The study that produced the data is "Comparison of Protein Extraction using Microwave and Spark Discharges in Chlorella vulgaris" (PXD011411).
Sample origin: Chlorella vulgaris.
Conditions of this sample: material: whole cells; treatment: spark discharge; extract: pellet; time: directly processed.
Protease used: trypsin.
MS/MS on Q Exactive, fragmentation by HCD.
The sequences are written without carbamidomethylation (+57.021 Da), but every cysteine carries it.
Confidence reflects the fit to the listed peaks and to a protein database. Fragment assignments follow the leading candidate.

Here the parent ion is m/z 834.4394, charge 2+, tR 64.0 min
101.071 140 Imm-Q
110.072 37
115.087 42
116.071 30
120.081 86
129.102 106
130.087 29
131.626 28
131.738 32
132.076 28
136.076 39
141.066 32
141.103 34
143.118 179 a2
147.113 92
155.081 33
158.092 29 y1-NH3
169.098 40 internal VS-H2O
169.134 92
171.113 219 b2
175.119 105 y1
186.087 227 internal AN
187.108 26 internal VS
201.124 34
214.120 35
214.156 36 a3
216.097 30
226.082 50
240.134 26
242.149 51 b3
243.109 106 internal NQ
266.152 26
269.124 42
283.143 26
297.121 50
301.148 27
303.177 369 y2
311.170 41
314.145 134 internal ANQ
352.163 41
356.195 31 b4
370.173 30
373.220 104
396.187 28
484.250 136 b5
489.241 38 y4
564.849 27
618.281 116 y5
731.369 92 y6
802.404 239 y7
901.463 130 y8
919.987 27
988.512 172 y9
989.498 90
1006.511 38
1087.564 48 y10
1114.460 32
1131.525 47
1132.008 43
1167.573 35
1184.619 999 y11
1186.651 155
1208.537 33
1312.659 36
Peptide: AVANQPVSVAIEADQR [near certain]
Modified residues: none; Explained intensity: 66%; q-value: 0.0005; Source protein: Uncharacterized protein (D9Q98_001639, A0A9D4TUY4); Residues: 250-265; Species: Chlorella vulgaris; Measured neutral mass: 1666.864 Da